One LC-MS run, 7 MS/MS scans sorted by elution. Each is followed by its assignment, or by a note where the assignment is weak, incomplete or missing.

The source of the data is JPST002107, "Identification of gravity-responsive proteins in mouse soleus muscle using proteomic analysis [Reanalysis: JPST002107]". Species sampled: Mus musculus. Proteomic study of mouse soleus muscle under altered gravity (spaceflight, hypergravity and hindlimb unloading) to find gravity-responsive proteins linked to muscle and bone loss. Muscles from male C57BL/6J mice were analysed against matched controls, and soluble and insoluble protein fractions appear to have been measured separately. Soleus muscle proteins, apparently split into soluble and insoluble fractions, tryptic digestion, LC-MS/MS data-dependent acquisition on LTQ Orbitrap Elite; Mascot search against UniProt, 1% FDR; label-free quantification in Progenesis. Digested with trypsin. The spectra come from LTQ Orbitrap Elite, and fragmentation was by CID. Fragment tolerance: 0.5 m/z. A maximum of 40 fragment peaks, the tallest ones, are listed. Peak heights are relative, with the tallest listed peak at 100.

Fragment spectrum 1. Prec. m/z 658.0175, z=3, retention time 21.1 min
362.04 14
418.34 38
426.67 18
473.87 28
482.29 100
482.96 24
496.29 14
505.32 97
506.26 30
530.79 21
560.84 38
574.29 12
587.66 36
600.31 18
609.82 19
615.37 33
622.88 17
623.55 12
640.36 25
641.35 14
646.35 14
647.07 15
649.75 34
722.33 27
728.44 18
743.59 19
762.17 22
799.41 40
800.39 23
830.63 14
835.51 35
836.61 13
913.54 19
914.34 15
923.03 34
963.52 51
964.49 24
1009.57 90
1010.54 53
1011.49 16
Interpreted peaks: 418.34 (b8^2); 482.29 (b9^2); 496.29 (y4-NH3 or y9-H2O^2); 505.32 (y9^2); 530.79 (b10^2); 587.66 (b11^2); 600.31 (y5); 615.37 (y17^3); 622.88 (b12^2); 722.33 (b7); 728.44 (y6); 799.41 (y7); 800.39 (y7 13C); 835.51 (b8); 836.61 (b8 13C); 913.54 (b17^2 or y17-H2O^2); 963.52 (b9); 964.49 (b9 13C); 1009.57 (y9); 1010.54 (y9 13C)
Possible identities:
* KGQHAAEIQPLAQSH(+57.02)ATK [very low]
Precursor neutral mass: 1971.031 Da

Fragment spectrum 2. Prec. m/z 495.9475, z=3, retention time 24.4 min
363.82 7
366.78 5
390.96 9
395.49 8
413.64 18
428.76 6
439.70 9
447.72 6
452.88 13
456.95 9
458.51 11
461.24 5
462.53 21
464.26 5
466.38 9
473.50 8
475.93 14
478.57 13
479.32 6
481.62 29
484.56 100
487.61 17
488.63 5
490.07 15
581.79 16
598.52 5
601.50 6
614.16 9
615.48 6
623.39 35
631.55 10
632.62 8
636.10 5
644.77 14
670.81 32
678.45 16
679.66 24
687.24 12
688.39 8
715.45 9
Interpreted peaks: none
Possible identities: unidentified
Precursor neutral mass: 1484.821 Da

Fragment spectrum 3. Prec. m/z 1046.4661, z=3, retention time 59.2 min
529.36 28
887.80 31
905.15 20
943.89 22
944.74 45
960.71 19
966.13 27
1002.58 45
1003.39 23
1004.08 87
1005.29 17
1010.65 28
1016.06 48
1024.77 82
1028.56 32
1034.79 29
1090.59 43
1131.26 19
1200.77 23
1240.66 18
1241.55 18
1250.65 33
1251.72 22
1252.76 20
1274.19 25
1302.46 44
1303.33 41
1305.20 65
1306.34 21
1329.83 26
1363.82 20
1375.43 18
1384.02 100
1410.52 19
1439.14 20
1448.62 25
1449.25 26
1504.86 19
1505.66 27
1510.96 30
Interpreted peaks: 529.36 (y5); 887.80 (b14^2); 944.74 (b15^2); 966.13 (y24^3); 1004.08 (y25^3); 1024.77 (b16^2); 1028.56 (y17-H2O^2); 1090.59 (y10); 1250.65 (y11); 1251.72 (y11 13C); 1274.19 (y21^2); 1302.46 (y22^2); 1305.20 (b21^2); 1363.82 (y12); 1384.02 (y23^2); 1410.52 (b23^2); 1448.62 (y24^2)
Possible identities:
* KLEYGGQ(+0.98)TWHEHC(+57.02)FLC(+57.02)SGC(+57.02)EQPLGSR [low]
* KLEYGGQTWHEHC(+57.02)FLC(+57.02)SGC(+57.02)EQPLGSR at M+1 [very low]
Precursor neutral mass: 3136.376 Da

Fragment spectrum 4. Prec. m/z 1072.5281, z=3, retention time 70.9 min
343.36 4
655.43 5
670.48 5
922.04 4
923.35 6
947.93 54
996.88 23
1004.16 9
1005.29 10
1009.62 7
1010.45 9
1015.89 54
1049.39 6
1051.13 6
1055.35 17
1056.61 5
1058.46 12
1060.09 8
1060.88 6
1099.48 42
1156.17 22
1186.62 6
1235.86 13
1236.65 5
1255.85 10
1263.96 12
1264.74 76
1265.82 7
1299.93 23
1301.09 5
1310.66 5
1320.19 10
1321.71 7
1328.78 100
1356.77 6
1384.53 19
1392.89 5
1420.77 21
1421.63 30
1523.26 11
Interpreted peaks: 343.36 (y3); 655.43 (y6); 947.93 (y17^2 or y27^3); 1005.29 (y18^2); 1015.89 (y29^3); 1058.46 (y9); 1099.48 (y20^2); 1156.17 (y21^2); 1235.86 (y22^2); 1255.85 (y23-H2O^2); 1264.74 (y23^2); 1299.93 (y24^2); 1321.71 (b14); 1328.78 (y25^2); 1392.89 (y26^2); 1421.63 (y27^2); 1523.26 (y29^2)
Possible identities:
* GIGFGQGAGC(+57.02)LSTDTGEHLGLQ(+0.98)FQQSPKPAR [low]
* GIGFGQGAGC(+57.02)LSTDTGEHLGLQFQQSPKPAR at M+1 [very low]
Precursor neutral mass: 3214.562 Da

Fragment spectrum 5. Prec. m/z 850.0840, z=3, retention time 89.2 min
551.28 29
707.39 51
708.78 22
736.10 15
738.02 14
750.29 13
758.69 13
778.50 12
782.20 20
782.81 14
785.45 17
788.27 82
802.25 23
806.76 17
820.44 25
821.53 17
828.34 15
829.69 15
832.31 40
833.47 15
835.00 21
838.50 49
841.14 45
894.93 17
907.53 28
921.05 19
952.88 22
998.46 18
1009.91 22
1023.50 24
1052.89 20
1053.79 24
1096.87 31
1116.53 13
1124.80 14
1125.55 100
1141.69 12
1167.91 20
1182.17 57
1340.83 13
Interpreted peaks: 738.02 (y13^2); 802.25 (y14^2); 894.93 (y15^2); 907.53 (b17^2); 952.88 (y16^2); 1009.91 (y17^2); 1053.79 (y18^2); 1096.87 (y19^2); 1125.55 (y20^2); 1182.17 (y21^2)
Possible identities:
* GQLGSSN(+0.98)DWQLDPTELASKFTPR [moderate]
* GQLGSSNDWQ(+0.98)LDPTELASKFTPR [very low]
Localization is not certain.
Precursor neutral mass: 2547.230 Da

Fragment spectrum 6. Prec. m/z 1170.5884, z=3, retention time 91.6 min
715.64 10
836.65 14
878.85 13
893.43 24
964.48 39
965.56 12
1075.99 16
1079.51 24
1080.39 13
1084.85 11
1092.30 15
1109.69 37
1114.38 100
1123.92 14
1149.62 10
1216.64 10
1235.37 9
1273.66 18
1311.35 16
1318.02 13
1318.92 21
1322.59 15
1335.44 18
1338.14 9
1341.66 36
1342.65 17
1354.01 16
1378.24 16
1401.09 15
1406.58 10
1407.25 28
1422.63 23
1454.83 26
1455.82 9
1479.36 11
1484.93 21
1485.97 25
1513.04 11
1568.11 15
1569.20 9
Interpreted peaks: 893.43 (y8); 964.48 (y9); 965.56 (y9 13C); 1079.51 (y10); 1080.39 (y10 13C); 1216.64 (b21^2); 1341.66 (y12); 1342.65 (y12 13C); 1454.83 (y13); 1455.82 (y13 13C); 1479.36 (b27-H2O^2); 1484.93 (y26^2)
Possible identities:
* EVKQGEEFEQ(+0.98)KIGQPTLLLYVDAGAETMTQR [very low]
* EVKQGEEFEQKIGQ(+0.98)PTLLLYVDAGAETMTQR [very low]
* EVKQ(+0.98)GEEFEQKIGQPTLLLYVDAGAETMTQR [very low]
Localization is not certain.
Precursor neutral mass: 3508.743 Da

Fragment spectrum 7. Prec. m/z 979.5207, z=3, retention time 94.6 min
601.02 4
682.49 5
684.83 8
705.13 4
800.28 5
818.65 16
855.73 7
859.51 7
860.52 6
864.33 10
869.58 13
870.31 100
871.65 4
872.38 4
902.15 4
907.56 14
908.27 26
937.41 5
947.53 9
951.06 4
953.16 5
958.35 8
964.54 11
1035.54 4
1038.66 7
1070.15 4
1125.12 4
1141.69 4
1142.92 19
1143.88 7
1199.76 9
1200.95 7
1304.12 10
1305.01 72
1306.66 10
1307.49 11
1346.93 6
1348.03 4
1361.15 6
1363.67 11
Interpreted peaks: 601.02 (b10^2); 682.49 (y14^2); 907.56 (y25^3); 1125.12 (y21^2); 1141.69 (b21-H2O^2); 1363.67 (y14)
Possible identities:
* ITQETIRQETEEIAASMVVVATAKSTK at M+2 [very low]
Precursor neutral mass: 2935.540 Da (M+2 peak)